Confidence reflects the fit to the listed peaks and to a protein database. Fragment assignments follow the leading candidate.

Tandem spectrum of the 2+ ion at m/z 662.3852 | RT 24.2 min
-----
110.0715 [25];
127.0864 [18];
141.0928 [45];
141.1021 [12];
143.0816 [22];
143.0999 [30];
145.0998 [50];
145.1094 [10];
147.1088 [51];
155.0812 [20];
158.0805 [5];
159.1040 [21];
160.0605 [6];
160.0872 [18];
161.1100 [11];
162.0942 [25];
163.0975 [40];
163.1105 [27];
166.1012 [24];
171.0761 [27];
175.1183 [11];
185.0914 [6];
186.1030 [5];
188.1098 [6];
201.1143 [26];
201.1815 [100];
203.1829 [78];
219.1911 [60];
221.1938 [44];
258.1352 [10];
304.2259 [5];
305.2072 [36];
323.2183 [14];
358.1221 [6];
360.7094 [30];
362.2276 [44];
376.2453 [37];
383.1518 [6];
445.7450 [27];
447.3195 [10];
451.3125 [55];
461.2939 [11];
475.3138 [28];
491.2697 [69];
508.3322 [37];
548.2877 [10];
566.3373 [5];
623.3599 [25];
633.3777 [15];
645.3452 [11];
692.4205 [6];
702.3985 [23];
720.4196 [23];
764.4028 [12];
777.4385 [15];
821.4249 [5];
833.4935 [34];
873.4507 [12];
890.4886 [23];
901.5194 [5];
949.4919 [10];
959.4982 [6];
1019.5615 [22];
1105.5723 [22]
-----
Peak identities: 305.2072: tag ion; 376.2453: b1; 451.3125: y1; 491.2697: b2; 548.2877: b3; 566.3373: y2; 645.3452: b4; 833.4935: y5; 873.4507: b6
Proposed sequence: (+304.21)-AN(+0.98)GPLDK(+304.21) 99%
Molecular formula: C44[13C]14H98N14[15N]2O18; Precursor error: -7.3 ppm; Intensity explained: 18%; Bonds covered: 6 of 6; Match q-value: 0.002; Neutral mass: 1322.756 Da

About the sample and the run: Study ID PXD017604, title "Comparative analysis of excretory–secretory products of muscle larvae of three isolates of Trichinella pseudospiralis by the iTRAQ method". Sample organism: Trichinella pseudospiralis. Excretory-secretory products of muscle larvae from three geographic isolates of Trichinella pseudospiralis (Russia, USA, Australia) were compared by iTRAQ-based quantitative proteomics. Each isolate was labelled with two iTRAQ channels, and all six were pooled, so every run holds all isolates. Experimental condition: material: excretory-secretory products of muscle larvae; time: muscle larva stage; isolates mixed: USA, Australia, Russia (2 channels each). enzyme=trypsin. What were the spectra measured on? Q Exactive.